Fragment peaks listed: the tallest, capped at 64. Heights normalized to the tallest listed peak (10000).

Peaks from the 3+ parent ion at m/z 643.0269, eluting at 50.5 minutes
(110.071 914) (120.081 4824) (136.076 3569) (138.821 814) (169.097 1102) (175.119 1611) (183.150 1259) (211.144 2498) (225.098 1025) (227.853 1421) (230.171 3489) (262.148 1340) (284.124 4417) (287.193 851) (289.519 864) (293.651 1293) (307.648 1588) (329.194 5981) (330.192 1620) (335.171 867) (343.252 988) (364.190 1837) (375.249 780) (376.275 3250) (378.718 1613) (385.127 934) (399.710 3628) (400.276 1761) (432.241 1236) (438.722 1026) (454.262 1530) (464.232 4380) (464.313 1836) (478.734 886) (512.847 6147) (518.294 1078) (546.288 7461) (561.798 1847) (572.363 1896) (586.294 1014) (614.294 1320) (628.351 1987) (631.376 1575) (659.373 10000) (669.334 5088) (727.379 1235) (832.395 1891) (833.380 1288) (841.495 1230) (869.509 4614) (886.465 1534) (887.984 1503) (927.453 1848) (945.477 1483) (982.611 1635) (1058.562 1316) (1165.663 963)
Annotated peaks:
y(1)+ +R	175.119
y(3)+ +GP	329.194
y(6)+ +PQD	669.334
y(6)++	335.171
y(7)+ +Y	832.395
y(8)+ +L	945.477
y(9)+ +L	1058.562
b(2)+ +(tmt)-MA	432.241
b(3)+ +N	546.288
b(4)+ +I	659.373
b(6)+ +PL	869.509
b(7)+ +L	982.611
y(8)-H2O+	927.453
y(8)-H2O++	464.232
a(3)+	518.294
a(4)+	631.376
internal IP-CO	183.150
internal IP	211.144
Y immonium	136.076
cleaved tag	230.171
Top hit: (tmt)-MANIPLLLYPQDGPR (99%)
Modified residues: a TMT 6/10/11-plex tag on the N-terminus | Share of listed intensity explained: 50% | Cleavages seen: 9 of 14 | Precursor neutral mass: 1926.059 Da | Order not fixed by the main ion series: M1-A2, P5-L6, P10-D12, G13-P14

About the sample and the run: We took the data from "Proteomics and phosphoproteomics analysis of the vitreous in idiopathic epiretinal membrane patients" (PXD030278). Organism(s): Homo sapiens. Vitreous lysed with protease and phosphatase inhibitors, acetone-precipitated, trypsin-digested, TMT-labelled, high-pH RP fractionated into 9 fractions, IMAC phosphopeptide enrichment; nanoLC-MS/MS on Orbitrap Exploris 480 with FAIMS, DDA HCD. Conditions of this sample: material: vitreous humor. Enzymatic digestion was performed using trypsin. MS/MS on Orbitrap Exploris 480, fragmentation by HCD.